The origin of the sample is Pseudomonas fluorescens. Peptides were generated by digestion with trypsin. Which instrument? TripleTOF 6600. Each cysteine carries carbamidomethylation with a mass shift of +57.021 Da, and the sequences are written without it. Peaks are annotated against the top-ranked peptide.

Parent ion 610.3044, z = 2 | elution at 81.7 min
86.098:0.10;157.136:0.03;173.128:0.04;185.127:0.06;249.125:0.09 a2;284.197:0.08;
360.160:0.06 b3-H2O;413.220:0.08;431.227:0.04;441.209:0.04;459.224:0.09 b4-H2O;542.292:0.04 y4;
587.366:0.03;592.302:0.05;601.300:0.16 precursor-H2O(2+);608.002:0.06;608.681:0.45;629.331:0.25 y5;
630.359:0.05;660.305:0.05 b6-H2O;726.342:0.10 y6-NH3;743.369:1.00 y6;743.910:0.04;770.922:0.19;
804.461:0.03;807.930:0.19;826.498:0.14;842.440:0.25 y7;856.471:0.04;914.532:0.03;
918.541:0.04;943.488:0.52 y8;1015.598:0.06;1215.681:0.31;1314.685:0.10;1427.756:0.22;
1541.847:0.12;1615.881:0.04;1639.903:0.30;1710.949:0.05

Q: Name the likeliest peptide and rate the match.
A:
1. EFTVNSFFTK [0.99]

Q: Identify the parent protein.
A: TonB-dependent receptor family protein (E4T65_11330, A0A4Y9TMD4), residues 389 to 398 (not unique: other genes encoding it, 6).

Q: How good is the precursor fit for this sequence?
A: The m/z calculates to 610.3033, so the error is +1.8 ppm.